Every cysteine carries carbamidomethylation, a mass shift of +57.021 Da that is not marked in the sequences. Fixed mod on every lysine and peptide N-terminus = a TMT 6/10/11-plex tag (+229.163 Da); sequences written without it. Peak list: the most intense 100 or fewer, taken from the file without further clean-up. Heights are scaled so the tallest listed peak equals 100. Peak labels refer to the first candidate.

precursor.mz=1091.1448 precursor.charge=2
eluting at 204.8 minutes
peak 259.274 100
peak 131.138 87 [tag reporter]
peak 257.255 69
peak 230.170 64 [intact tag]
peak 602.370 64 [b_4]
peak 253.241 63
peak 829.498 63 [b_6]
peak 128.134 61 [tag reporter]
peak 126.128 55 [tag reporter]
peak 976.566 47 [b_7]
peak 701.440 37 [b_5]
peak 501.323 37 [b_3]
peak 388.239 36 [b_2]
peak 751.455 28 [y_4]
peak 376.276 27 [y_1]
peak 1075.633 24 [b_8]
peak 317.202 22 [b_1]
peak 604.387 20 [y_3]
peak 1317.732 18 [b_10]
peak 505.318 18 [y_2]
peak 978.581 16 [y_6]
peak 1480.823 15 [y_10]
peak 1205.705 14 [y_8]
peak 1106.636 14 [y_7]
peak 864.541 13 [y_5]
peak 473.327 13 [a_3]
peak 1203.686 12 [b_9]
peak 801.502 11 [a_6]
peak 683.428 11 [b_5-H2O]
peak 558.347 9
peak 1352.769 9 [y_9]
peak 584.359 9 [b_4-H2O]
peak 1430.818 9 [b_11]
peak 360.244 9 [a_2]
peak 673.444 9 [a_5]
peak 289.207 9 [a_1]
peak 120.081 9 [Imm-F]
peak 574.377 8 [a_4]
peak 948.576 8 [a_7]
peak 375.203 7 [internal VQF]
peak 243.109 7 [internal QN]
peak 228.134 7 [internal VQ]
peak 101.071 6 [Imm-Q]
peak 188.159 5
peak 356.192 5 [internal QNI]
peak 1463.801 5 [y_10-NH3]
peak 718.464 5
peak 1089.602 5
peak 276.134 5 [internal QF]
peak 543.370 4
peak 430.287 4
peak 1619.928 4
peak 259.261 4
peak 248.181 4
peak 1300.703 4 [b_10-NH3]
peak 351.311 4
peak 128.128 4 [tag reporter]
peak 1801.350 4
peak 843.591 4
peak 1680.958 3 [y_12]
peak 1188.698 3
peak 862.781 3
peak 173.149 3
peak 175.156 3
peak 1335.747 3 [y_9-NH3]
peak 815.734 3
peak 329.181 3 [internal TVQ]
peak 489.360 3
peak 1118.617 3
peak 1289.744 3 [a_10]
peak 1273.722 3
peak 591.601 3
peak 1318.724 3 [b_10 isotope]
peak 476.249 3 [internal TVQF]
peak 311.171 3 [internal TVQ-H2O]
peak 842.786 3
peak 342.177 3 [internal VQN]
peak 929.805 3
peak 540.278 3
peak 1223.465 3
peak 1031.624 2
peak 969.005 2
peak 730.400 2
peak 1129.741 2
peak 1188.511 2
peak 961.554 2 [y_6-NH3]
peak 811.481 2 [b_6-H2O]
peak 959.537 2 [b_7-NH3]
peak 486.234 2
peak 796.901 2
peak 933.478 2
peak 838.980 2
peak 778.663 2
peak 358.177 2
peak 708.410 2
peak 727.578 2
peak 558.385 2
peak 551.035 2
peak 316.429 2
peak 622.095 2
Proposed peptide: SALTVQFVQNIFVEK (fairly confident, 90%)
Mods: only the fixed ones | Chemical formula: C96[13C]8H167N21[15N]2O27 | Theoretical neutral mass: 2180.2611 Da | Explained intensity: 73% | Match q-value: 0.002 | From protein: small monomeric GTPase (MGAL_10B039027, A0A8B6HJD2) | Residues: 32-46 | Protein's organism: Mytilus galloprovincialis | Neutral mass: 2180.275 Da | Order not fixed by the main ion series: none

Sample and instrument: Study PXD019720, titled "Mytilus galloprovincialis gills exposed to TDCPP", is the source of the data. Organism: Mytilus galloprovincialis. Sample details: run type: fraction series; material: gills; mixed conditions: control, solvent control (acetone) and TDCPP 10 µg/L at 7 and 28 days; extract: high pH reversed-phase peptide fraction; fraction: fraction 8. The proteins had been digested by trypsin. Instrument | LTQ Orbitrap Elite.